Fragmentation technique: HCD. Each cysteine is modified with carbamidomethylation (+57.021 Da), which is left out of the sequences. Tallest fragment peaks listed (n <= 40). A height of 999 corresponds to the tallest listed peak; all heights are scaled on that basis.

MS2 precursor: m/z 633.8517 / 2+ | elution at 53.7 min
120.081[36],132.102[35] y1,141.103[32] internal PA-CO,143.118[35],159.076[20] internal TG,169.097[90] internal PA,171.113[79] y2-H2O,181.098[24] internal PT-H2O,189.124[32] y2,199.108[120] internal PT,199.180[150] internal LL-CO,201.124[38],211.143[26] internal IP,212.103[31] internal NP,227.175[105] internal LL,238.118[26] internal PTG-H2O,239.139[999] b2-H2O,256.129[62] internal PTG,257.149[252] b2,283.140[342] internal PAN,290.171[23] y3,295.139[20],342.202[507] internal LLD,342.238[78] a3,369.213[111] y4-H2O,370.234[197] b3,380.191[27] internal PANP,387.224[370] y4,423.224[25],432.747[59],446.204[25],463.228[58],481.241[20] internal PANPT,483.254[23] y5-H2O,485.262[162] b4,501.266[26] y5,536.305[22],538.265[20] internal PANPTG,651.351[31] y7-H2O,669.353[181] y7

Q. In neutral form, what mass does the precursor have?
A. The expression (m/z − 1.00728) × 2 evaluates to 1265.689 Da.

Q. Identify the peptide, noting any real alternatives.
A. [+42.0106]-TLLDIPANPTGL (confidence 0.99)

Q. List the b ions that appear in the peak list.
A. b2, b3 and b4.